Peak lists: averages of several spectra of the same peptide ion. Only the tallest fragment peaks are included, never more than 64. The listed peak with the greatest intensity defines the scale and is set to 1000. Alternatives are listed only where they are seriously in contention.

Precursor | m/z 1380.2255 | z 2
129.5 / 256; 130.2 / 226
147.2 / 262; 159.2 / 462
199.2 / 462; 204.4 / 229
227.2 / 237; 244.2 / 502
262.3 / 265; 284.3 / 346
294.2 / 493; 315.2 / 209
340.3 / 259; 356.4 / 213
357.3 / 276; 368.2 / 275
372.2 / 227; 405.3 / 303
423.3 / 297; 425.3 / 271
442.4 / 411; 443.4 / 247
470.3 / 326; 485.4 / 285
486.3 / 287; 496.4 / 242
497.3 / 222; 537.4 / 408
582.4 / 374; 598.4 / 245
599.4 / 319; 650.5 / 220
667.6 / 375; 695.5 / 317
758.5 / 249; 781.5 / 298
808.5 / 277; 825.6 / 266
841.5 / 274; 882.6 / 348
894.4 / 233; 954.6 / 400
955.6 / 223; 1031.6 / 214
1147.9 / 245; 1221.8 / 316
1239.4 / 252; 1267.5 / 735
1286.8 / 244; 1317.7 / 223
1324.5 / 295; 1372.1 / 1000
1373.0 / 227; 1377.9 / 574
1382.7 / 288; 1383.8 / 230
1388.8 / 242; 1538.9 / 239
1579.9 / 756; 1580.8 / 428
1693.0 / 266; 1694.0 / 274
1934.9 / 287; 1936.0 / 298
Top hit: IIGWQNIELISDRPLETMLNEFK (0.99)
PTMs: none | Molecular formula: C125H199N31O37S | Intensity explained: 56% | Bonds covered: 17 of 22 | Order not shown by the fragments: N6-I7, S11-D12, P14-E16
Matched peaks: 130.2 is y1-NH3, 147.2 is y1, 159.2 is W immonium, 199.2 is a2, 227.2 is b2, 284.3 is b3, 294.2 is y2, 405.3 is y3-H2O, 423.3 is y3, 442.4 is a4, 470.3 is b4, 537.4 is y4, 598.4 is b5, 650.5 is y5, 695.5 is b6-NH3, 781.5 is y6, 808.5 is b7-NH3, 825.6 is b7, 882.6 is y7, 954.6 is b8, 955.6 is b8 iso1, 1221.8 is y10, 1267.5 is y21^2+, 1377.9 is y11, 1382.7 is b12, 1383.8 is b12 iso1, 1538.9 is b13, 1579.9 is y13, 1580.8 is y13 iso1, 1693.0 is y14, 1694.0 is y14 iso1, 1934.9 is y16, 1936.0 is y16 iso1

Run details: Source organism: Zea mays. Fragmentation mode: HCD. Fragment m/z values are accurate only to about 0.5.